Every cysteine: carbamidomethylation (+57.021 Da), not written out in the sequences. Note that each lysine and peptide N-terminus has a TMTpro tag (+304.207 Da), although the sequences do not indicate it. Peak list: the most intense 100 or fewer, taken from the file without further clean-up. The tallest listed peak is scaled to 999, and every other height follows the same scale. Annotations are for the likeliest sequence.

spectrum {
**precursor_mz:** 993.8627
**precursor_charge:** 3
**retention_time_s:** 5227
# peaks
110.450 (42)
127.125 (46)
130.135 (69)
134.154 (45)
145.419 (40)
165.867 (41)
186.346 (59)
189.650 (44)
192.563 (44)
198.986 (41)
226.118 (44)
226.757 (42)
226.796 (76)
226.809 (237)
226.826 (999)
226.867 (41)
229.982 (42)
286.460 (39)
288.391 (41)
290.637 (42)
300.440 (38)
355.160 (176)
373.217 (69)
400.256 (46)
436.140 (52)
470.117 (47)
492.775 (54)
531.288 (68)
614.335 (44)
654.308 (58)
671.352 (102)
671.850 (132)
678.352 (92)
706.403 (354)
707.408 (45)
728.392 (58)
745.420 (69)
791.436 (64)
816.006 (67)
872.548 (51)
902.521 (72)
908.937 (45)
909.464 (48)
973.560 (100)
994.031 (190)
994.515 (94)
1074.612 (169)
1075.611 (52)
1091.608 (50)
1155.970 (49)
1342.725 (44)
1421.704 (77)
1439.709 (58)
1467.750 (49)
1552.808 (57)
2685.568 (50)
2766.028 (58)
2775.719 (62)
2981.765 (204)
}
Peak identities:
y3 +PTR	373.22
y5 +GT	531.29
y6 +F	678.35
y7 +I	791.44
b4	706.40
b6 +PV	902.52
b7 +A	973.56
b8 +T	1074.61
y13-NH3	1421.70
internal PQE	355.16
reporter ion	127.13
reporter ion	130.14
reporter ion	134.15
b4 M+1	707.41
b8 M+1	1075.61
Hits:
1) TQTAPVATPQELANYDAIIFGTPTR (0.90)
Elemental formula: C127[13C]7H212N32[15N]2O42
Calculated monoisotopic mass: 2978.5674 Da
Matched intensity: 28%
Backbone bonds with an ion: 8 of 24
Precursor neutral mass: 2978.566 Da
Order not shown by the fragments: T1-A4, P5-V6, P9-I18, G21-T22, P23-R25

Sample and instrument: Digestion protease: trypsin. Instrument for these spectra: Orbitrap Fusion Lumos.